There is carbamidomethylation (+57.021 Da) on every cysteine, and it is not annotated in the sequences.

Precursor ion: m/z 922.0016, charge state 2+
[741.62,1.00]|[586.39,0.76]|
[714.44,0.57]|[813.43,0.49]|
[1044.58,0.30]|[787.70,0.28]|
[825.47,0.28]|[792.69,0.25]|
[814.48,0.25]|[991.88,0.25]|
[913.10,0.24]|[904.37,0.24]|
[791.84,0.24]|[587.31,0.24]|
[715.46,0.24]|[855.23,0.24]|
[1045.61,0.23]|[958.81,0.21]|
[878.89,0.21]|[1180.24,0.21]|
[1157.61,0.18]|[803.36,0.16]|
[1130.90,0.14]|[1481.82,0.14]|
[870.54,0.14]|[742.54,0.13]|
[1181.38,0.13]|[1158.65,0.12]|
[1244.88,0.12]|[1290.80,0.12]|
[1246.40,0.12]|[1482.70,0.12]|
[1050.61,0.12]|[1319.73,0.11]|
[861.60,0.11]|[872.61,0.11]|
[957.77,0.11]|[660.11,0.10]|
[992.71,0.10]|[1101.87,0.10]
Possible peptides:
- IFTPNLLQIS[+27.9949]AAELER [0.35]
Measured neutral mass: 1841.989 Da
Identified fragments:
803.36: y7
1044.58: y9 +QI
1157.61: y10 +L
1481.82: y13 +PNL
741.62: y13++
791.84: y14++ +T
913.10: prec-H2O++
1045.61: y9 13C
1158.65: y10 13C
1482.70: y13 13C

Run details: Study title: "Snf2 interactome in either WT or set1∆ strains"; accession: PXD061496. The specimen is from Saccharomyces cerevisiae. The digestion used trypsin. Instrument used: Orbitrap Fusion. Fragment m/z values are accurate only to about 0.5.